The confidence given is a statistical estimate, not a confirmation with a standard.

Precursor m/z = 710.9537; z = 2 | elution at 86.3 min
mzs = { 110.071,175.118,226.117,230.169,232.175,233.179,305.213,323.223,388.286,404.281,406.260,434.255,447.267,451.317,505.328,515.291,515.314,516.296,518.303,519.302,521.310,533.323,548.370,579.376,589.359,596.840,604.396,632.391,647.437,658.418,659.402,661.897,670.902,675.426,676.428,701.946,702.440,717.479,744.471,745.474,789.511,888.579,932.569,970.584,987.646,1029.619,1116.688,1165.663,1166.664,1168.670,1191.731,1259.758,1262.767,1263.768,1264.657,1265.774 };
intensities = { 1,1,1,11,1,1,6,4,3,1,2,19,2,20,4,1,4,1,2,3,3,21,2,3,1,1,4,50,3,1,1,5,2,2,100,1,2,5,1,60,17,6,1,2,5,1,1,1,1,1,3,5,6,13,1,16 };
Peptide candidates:
1. [TMTpro]-EVVIPQK[TMTpro] [very high, 99%]
Molecular formula: C53[13C]14H115N11[15N]4O17
Calculated monoisotopic mass: 1419.8946 Da
Precursor mass error: -1.3 ppm
Bond coverage: 6 of 6
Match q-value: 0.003
Measured neutral mass: 1419.893 Da
Residues whose order the peaks leave open: none
Peak identities: 451.317 (y1+), 579.376 (y2+), 676.428 (y3+), 789.511 (y4+), 888.579 (y5+), 987.646 (y6+), 434.255 (b1+), 533.323 (b2+), 632.391 (b3+), 745.474 (b4+), 970.584 (b6+), 658.418 (y3-H2O+), 659.402 (y3-NH3+), 515.314 (b2-H2O+), 406.260 (a1+), 505.328 (a2+), 604.396 (a3+), 717.479 (a4+), 701.946 (precursor-H2O++), 702.440 (precursor-NH3++), 226.117 (internal-PQ), 305.213 (intact tag)

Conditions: Digestion: trypsin. Peptides were fragmented with HCD.